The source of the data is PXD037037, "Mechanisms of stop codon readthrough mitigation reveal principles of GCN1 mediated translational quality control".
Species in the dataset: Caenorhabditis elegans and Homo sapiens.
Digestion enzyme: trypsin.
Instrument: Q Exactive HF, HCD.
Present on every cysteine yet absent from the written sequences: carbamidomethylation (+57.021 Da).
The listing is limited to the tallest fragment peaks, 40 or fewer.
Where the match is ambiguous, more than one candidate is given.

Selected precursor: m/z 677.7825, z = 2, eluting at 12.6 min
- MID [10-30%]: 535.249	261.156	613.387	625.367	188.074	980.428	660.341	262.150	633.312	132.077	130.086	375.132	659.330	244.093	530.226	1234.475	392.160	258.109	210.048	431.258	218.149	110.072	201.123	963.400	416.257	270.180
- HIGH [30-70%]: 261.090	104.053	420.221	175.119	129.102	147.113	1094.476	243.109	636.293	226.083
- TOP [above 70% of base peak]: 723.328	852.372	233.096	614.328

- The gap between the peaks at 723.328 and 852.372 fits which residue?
  With a residue mass of 129.043, glutamate (E) matches the gap of 129.044.

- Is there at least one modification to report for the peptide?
  No reportable modification.

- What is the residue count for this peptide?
  Residue count: 12.

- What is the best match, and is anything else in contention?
  MENQESTDSASR - 99%

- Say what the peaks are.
  175.119 = y1 | 262.150 = y2 | 420.221 = y4 | 535.249 = y5 | 636.293 = y6 | 723.328 = y7 | 852.372 = y8 | 980.428 = y9 | 1094.476 = y10 | 261.090 = b2 | 375.132 = b3 | 963.400 = y9-NH3 | 233.096 = a2 | 226.083 = int. EN-H2O | 243.109 = int. NQ | 244.093 = int. EN | 258.109 = int. QE | 104.053 = immonium M

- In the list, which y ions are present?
  y1, y2, y4, y5, y6, y7, y8, y9 and y10.

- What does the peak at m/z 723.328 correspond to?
  Ion y7 is the peak at m/z 723.328: the last 7 residues (STDSASR), charge 1+.

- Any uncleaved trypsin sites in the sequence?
  None present.

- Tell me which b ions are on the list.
  b2 and b3.